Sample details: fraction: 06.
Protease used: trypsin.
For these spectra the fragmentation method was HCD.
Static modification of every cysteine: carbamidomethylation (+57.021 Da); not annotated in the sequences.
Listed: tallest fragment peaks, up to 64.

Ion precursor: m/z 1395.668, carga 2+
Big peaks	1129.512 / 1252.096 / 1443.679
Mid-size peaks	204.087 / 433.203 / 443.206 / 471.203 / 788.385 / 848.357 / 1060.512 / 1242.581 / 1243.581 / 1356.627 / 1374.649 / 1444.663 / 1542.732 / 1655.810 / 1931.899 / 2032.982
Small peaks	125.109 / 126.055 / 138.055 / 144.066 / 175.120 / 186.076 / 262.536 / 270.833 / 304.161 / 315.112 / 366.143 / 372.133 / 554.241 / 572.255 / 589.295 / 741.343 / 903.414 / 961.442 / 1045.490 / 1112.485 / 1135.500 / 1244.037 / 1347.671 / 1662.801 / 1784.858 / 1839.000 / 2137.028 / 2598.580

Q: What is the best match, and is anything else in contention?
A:
#1 SSIPGCGVTFEIVSNIPEDAQGVEER, probability 99%

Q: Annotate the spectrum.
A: y1+ (175.120); y2+ (304.161); internal PGC (315.112); internal PGCG (372.133); y3+ (433.203); internal PGCGV (471.203); y5+ (589.295); y7+ (788.385); y8+ (903.414); y10-NH3+ (1112.485); y10+ (1129.512); b11+ (1135.500); y11+ (1242.581); y23-NH3++ (1243.581); y23++ (1252.096); b13+ (1347.671); y12+ (1356.627); y13+ (1443.679); y14+ (1542.732); y15+ (1655.810); y16+ (1784.858); y17+ (1931.899); y18+ (2032.982)

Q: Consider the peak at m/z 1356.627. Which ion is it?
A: For m/z 1356.627, the assignment is y12+: the last 12 residues (NIPEDAQGVEER), charge 1+.

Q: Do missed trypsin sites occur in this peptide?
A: Missed sites: 0.